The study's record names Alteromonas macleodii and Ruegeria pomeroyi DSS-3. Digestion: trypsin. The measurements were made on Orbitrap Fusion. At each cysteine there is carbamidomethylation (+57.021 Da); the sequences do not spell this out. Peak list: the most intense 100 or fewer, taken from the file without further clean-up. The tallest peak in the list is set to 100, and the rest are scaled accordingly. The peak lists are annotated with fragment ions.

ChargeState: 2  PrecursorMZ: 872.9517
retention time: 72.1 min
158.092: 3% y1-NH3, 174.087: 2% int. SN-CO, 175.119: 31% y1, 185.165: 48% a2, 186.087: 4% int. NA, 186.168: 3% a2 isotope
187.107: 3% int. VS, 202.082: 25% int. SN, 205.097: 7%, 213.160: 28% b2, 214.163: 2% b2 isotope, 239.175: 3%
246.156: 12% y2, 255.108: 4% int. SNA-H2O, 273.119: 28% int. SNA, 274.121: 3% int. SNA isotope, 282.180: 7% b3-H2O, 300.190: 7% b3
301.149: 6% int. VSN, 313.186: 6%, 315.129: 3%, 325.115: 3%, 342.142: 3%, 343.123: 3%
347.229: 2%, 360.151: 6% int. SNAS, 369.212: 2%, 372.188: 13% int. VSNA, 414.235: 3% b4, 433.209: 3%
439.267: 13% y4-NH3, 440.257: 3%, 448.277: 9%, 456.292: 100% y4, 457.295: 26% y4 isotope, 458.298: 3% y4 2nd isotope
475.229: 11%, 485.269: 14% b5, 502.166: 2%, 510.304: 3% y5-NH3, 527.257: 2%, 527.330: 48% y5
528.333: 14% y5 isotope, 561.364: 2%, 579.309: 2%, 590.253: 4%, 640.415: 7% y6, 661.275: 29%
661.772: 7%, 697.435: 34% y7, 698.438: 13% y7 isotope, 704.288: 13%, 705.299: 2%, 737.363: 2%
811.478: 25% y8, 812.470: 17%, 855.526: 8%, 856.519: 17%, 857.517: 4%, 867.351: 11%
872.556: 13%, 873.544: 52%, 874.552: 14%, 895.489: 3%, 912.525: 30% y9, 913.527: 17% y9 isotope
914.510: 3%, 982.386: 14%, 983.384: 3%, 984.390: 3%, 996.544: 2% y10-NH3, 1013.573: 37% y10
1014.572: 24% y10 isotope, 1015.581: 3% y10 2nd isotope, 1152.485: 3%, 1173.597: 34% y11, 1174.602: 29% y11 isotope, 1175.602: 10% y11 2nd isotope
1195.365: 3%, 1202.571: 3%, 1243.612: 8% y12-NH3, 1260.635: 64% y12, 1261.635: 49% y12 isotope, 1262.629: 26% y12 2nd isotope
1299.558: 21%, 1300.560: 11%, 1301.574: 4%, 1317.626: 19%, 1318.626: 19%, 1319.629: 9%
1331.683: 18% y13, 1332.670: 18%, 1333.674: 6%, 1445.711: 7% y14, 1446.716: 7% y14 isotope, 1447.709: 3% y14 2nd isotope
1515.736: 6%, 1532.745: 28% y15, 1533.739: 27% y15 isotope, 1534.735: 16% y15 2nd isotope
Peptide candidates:
1) IVSNASCTTNGLAPLAR (0.99)
Mods: only the fixed ones | Elemental formula: C72H125N23O25S | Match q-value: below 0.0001 | Source protein: Glyceraldehyde-3-phosphate dehydrogenase, type I (gap-2, Q5LV27) | Stretches of unproven order: I1-V2, P14-L15